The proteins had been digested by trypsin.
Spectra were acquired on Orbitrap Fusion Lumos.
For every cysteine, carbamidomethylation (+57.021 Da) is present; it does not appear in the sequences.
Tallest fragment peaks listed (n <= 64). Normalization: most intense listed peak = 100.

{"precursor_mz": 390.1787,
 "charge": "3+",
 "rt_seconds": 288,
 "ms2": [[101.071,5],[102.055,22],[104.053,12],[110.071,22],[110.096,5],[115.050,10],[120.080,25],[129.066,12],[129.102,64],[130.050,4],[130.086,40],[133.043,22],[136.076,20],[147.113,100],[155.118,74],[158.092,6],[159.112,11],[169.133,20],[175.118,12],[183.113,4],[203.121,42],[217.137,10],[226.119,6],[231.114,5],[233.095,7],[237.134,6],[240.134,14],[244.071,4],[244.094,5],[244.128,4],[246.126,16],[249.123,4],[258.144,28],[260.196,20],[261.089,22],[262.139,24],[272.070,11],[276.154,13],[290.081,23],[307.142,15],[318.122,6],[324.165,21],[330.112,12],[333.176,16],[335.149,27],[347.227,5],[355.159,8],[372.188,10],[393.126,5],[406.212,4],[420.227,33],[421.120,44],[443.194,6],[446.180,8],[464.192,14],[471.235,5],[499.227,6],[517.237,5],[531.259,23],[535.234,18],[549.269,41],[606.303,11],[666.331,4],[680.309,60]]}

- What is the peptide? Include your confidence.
  SVHFYAECR (confidence 99%)

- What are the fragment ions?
  175.12 -> y_1 +R | 335.15 -> y_2 +C | 464.19 -> y_3 +E | 535.23 -> y_4 +A | 324.17 -> b_3 +SVH | 471.24 -> b_4 +F | 158.09 -> y_1-17 | 318.12 -> y_2-17 | 446.18 -> y_3-18 | 159.11 -> a_2 | 102.06 -> immonium E | 110.07 -> immonium H | 120.08 -> immonium F | 133.04 -> immonium C(cam) | 136.08 -> immonium Y

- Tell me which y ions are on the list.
  y1, y2, y3 and y4.

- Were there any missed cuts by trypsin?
  Missed cleavages: none.

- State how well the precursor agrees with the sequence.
  The m/z calculates to 390.1783, so the error is +1.0 ppm.

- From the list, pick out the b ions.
  b3 and b4.